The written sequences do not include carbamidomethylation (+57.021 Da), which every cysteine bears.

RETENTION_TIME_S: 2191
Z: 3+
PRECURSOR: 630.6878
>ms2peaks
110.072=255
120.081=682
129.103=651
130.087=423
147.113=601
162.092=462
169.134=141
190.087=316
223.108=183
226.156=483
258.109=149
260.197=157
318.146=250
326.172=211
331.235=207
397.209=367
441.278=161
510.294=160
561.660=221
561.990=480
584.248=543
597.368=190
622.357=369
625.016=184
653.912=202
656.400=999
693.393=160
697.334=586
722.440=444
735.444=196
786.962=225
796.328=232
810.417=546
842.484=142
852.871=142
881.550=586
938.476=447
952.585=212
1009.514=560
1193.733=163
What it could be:
1. (ac)-FQEHIIQAPKPVEAIK, probability 0.99
Modifications: acetylation on the N-terminus
Mass error: +0.3 ppm
Explained intensity: 87%
Backbone bonds with an ion: 12 of 15
Protein: Cysteine and histidine-rich domain-containing protein 1 (CHORDC1, Q9UHD1)
Protein positions: 92-107
Taxon: Homo sapiens
Precursor neutral mass: 1889.042 Da
Order taken from the database: P9-K10, P11-E13
Peak identities:
110.072  imm. H
120.081  imm. F
129.103  y1-H2O
130.087  y1-NH3
147.113  y1
162.092  a1
190.087  b1
226.156  int(PK)
258.109  int(QE)
260.197  y2
318.146  b2
326.172  int(PVE)
331.235  y3
397.209  int(PVEA)
441.278  y8^2
510.294  int(PVEAI)
584.248  b4
597.368  y11^2
622.357  int(PKPVEA)
625.016  parent-NH3^3
653.912  y12^2
656.400  y6
697.334  b5
722.440  y13^2
786.962  y14^2
810.417  b6
842.484  y15-NH3^2
881.550  y8
938.476  b7
952.585  y9
1009.514  b8
1193.733  y11

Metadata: Sample source (organism): Homo sapiens. Proteolysis was carried out with trypsin. Fragmentation | HCD.